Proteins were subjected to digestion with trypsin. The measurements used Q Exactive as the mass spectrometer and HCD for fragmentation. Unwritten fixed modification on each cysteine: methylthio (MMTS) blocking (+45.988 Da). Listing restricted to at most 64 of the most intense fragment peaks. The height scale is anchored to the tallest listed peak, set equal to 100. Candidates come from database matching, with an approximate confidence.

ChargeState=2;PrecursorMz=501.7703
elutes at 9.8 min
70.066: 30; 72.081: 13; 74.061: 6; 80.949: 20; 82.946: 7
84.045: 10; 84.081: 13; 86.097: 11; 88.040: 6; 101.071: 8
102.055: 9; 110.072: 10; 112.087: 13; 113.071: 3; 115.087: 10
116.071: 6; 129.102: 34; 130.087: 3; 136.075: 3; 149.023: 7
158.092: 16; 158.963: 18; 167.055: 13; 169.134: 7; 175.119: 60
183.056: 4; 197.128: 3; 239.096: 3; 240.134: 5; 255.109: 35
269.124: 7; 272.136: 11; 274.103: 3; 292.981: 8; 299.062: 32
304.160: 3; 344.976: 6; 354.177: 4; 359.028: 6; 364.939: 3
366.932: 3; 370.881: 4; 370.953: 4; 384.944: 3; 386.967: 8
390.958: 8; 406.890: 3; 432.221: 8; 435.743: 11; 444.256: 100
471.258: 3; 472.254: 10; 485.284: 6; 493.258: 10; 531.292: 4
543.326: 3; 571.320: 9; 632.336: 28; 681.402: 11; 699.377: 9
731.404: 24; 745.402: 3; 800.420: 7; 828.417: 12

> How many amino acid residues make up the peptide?
8 residues long.

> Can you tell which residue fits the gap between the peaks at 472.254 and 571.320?
A gap of 99.066 fits valine (V), residue mass 99.068.

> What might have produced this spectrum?
DRVTVQER
Probability: 99%

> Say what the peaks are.
m/z 175.119: y1 +R
m/z 304.160: y2 +E
m/z 432.221: y3 +Q
m/z 531.292: y4 +V
m/z 632.336: y5 +T
m/z 731.404: y6 +V
m/z 444.256: y7^2 +R
m/z 272.136: b2 +DR
m/z 472.254: b4 +VT
m/z 571.320: b5 +V
m/z 699.377: b6 +Q
m/z 828.417: b7 +E
m/z 158.092: y1-NH3
m/z 435.743: y7-NH3^2
m/z 255.109: b2-NH3
m/z 354.177: b3-NH3
m/z 88.040: a1
m/z 543.326: a5
m/z 800.420: a7
m/z 493.258: p-NH3^2
m/z 72.081: Imm-V
m/z 74.061: Imm-T
m/z 84.045: Imm-E-H2O
m/z 101.071: Imm-Q
m/z 102.055: Imm-E
m/z 112.087: Imm-R-NH3

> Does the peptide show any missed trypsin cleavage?
Total missed: 1 (after R2).

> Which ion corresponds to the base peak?
m/z 444.256 is y7^2: the last 7 residues (RVTVQER), charge 2+.

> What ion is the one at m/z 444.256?
At m/z 444.256 the ion is y7^2, which denotes the last 7 residues (RVTVQER), charge 2+.

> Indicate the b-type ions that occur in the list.
b2, b4, b5, b6 and b7.